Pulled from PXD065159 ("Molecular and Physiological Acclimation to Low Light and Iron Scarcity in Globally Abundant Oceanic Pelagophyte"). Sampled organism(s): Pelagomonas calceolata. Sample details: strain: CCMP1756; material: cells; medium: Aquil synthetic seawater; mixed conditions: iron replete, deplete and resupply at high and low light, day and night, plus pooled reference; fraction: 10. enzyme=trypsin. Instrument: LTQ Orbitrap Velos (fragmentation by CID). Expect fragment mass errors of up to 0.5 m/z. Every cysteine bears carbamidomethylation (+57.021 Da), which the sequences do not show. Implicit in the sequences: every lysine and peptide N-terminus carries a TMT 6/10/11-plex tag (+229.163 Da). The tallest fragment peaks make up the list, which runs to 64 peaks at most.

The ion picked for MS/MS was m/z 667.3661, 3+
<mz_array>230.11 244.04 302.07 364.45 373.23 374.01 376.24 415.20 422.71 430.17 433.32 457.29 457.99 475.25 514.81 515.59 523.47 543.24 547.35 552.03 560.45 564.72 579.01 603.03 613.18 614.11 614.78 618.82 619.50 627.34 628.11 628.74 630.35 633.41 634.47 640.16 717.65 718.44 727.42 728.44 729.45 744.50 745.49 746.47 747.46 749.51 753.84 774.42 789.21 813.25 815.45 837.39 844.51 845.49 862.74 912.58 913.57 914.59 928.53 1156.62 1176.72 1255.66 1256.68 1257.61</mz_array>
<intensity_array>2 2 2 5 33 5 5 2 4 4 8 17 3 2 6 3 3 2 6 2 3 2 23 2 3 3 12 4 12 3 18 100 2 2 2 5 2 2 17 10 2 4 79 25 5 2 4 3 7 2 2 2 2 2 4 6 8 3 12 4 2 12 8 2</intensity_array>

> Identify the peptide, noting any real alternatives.
  SPAELWDQVPTNGK	99%

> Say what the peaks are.
mz,ion
376.24,y1
433.32,y2
547.35,y3
745.49,y5
373.23,y5(2+)
844.51,y6
913.57,b6
514.81,b7(2+)
1156.62,b8
579.01,b8(2+)
1255.66,b9
628.74,b9(2+)
630.35,y4-H2O
619.50,b9-H2O(2+)
718.44,b11-H2O(2+)
457.29,a3
727.42,b5 or b11(2+)
746.47,y5 isotope
914.59,b6 isotope
1256.68,b9 isotope

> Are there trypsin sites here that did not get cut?
Zero.

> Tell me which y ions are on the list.
y1, y2, y3, y5 and y6.